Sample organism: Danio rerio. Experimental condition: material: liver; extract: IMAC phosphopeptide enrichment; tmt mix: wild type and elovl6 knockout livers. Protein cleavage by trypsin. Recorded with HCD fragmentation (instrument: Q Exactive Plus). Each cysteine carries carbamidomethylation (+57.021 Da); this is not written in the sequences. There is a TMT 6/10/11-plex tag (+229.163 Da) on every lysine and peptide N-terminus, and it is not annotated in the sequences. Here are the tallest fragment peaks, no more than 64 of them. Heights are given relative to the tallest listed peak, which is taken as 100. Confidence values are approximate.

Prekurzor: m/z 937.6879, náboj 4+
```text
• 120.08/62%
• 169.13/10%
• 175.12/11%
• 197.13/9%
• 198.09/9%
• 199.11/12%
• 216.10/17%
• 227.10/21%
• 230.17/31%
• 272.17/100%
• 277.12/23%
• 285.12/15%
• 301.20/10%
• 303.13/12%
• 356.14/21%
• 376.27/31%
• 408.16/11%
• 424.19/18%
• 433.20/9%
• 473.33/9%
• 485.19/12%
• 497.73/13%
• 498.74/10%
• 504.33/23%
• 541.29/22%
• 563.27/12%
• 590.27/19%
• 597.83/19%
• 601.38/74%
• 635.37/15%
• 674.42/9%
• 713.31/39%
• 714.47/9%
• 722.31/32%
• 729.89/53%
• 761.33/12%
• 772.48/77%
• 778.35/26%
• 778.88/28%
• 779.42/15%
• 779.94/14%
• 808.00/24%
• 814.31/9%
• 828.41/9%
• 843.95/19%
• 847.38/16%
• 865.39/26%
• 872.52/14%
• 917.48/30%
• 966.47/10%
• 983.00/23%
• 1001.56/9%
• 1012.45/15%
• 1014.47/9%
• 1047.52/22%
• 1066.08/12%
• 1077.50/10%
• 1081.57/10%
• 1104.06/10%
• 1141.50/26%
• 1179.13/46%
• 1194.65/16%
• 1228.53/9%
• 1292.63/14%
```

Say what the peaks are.
y1 +R 175.12
y2 +P 272.17
y6 761.33
y8 +PR 1014.47
y14^2 778.88
y15^2 +V 828.41
y17^2 +FE 966.47
b3 +M[+15.9949]AD 563.27
b5 +SQ 778.35
b6 +S 865.39
b7 +F 1012.45
b8 +E 1141.50
b9 +S 1228.53
y8-H2O^2 498.74
y14-H3PO4^2 729.89
y15-H3PO4^2 779.42
y16-H3PO4^2 843.95
y17-H3PO4^2 917.48
y18-H3PO4^2 983.00
y19-H3PO4^2 1047.52
y20-H3PO4^2 1104.06
b6-H2O 847.38
b8-CH4SO 1077.50
internal-VP-CO 169.13
internal-VP 197.13
internal-SQ-H2O 198.09
internal-SQ 216.10
internal-FE 277.12
internal-SQS-H2O 285.12
internal-SQS 303.13
internal-EMF 408.16
immonium F 120.08
intact tag 230.17

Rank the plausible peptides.
- M[+15.9949]ADSQSFESNTLEMFEVPVTSSAPRPPQS[+79.9663]PR, probability 0.98

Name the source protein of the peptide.
Nucleoprotein TPR (tprb, Q5RI09), residues 2047 to 2077.

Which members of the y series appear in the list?
y1, y2, y6, y8, y14, y15 and y17.

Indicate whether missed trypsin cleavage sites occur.
No, none.